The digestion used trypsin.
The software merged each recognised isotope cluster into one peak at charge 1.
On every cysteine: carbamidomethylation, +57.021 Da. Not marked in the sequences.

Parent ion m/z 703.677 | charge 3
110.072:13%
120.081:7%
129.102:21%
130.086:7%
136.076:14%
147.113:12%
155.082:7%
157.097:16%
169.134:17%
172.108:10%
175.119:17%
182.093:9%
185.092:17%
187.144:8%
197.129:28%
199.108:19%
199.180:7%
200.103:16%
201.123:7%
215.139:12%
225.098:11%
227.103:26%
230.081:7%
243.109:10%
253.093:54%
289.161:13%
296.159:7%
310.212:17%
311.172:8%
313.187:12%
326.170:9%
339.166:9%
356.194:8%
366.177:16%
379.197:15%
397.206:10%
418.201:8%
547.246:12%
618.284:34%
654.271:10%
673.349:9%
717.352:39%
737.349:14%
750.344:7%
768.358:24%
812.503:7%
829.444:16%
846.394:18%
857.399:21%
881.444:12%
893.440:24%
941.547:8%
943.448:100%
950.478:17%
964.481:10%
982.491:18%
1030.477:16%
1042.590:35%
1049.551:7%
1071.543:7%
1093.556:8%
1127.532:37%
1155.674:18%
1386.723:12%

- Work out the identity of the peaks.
  175.119 → y1 +R
289.161 → y2 +N
418.201 → y3 +E
547.246 → y4 +E
618.284 → y5 +A
717.352 → y6 +V
846.394 → y7 +E
943.448 → y8 +P
1030.477 → y9 +S
1127.532 → y10 +P
768.358 → b6
881.444 → b7 +I
982.491 → b8 +T
750.344 → b6-H2O
964.481 → b8-H2O
326.170 → internal PEV
397.206 → internal PEVA
136.076 → imm. Y

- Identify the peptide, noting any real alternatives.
  KYM[+15.9949]ESIITPSPEVAEENR
Match confidence: 99%

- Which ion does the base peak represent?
  The peak at m/z 943.448 comes from y8, that is, the last 8 residues (PEVAEENR), charge 1+.

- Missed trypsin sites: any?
  1 left uncut: after K1.

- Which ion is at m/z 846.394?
  mz=846.394; ion=y7; description=the last 7 residues (EVAEENR), charge 1+